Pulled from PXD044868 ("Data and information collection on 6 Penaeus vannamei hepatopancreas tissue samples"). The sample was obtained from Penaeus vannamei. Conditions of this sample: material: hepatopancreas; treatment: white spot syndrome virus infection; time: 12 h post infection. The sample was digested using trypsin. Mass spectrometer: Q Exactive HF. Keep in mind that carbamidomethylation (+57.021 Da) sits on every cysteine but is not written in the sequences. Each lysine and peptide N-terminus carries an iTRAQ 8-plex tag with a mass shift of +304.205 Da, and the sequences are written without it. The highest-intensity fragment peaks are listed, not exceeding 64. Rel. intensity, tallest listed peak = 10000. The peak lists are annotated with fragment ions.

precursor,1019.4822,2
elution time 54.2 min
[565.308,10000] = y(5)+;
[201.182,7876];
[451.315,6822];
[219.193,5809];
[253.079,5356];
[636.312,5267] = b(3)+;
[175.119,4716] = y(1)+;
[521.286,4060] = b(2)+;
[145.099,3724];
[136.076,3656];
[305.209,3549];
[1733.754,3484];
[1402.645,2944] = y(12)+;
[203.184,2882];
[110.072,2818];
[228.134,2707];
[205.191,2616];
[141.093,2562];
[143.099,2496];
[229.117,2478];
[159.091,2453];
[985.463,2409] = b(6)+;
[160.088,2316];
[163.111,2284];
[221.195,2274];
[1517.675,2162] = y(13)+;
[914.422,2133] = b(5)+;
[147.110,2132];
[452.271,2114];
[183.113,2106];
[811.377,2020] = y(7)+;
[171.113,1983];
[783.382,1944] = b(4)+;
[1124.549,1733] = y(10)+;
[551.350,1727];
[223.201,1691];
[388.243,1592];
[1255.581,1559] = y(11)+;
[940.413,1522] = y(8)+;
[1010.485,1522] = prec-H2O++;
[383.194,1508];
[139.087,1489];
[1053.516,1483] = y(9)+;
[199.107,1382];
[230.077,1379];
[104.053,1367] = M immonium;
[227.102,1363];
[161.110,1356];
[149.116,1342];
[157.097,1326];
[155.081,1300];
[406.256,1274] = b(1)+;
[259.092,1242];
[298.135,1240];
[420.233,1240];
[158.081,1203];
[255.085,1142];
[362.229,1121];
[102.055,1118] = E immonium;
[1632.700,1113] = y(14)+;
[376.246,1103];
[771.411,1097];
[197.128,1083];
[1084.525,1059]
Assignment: TDDFMALEMDSGFVR
Reliability: very strong
Elemental formula: C81[13C]7H136N21[15N]O29S2; Error: +0.4 ppm; Explained intensity: 32%; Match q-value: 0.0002; Species: Penaeus vannamei